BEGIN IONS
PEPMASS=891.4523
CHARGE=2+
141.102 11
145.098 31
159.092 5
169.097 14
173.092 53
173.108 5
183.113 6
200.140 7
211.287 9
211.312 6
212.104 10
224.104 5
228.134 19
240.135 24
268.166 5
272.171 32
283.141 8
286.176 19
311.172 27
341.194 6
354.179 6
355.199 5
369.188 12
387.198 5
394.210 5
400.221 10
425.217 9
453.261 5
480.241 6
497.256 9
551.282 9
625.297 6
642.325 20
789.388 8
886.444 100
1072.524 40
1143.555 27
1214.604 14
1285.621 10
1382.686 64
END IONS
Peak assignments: 141.10 int. PA-CO; 145.10 a2; 159.09 imm(W); 169.10 int. PA; 173.09 b2; 200.14 int. LN-CO; 212.10 int. NP; 228.13 int. LN; 240.14 int. PAA; 268.17 b3-H2O; 272.17 y2; 283.14 int. NPA; 286.18 b3; 311.17 int. PAAA; 354.18 int. NPAA; 369.19 y3-H2O; 387.20 y3; 400.22 b4; 480.24 b5-NH3; 551.28 b6-NH3; 625.30 y6-NH3; 642.33 y6; 789.39 y7; 886.44 y8; 1072.52 y9; 1143.56 y10; 1214.60 y11; 1285.62 y12; 1382.69 y13
Proposed peptides:
- TALNPAAAWPFPTGN[Deamidated]RP [secure, 98%]
Monoisotopic mass: 1780.8897 Da | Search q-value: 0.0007

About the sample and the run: Sample from Cupriavidus necator H16. Recorded for this sample: strain: Re2058/pCB113 (derived from H16); material: promoter pull-down eluate from crude protein extract; medium: mineral salts medium with canola oil and urea; treatment: promoter DNA pull-down. The sample was digested using trypsin. Instrument used: Q Exactive HF. Fragment peaks have been charge-reduced to 1+ wherever their charge could be determined.